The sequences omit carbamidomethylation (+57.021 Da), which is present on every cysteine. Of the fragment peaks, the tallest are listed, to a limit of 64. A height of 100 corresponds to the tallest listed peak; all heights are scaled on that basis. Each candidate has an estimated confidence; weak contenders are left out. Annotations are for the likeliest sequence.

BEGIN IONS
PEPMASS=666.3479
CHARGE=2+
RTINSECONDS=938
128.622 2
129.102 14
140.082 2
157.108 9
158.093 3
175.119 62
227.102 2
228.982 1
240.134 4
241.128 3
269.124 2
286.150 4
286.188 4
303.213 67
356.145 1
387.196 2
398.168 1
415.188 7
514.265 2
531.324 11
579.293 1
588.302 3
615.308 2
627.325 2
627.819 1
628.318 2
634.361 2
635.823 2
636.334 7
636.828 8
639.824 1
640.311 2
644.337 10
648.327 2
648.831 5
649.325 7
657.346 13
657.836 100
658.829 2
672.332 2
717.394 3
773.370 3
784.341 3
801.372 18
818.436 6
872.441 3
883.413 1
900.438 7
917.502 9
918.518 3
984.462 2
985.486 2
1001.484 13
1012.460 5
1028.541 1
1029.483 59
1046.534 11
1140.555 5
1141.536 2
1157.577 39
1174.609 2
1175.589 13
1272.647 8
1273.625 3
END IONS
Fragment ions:
  175.119 y1
  303.213 y2
  531.324 y4
  717.394 y6
  818.436 y7
  917.502 y8
  1175.589 y10
  588.302 y10²⁺
  286.150 b2
  514.265 b4
  615.308 b5
  672.332 b6
  801.372 b7
  900.438 b8
  1029.483 b9
  1157.577 b10
  579.293 b10²⁺
  157.108 y1-H2O
  158.093 y1-NH3
  286.188 y2-NH3
  1028.541 y9-H2O
  269.124 b2-NH3
  398.168 b3-NH3
  784.341 b7-NH3
  883.413 b8-NH3
  1012.460 b9-NH3
  1140.555 b10-NH3
  387.196 a3
  644.337 a6
  872.441 a8
  1001.484 a9
  657.346 precursor-H2O²⁺
  657.836 precursor-NH3²⁺
Candidates: {"REEVTGEVEKR": "99%"}
Formula: C54H94N18O21
Mass error: -2.1 ppm
Bonds covered: 10 of 10
Neutral mass: 1330.681 Da

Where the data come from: Recorded for this sample: organism: Metallosphaera javensis and Candidatus Micrarchaeota ARM-1; material: whole cells; treatment: co-culture with symbiont ARM-1. Digestion was done with trypsin. Fragmentation by HCD; spectra measured on Orbitrap Exploris 480.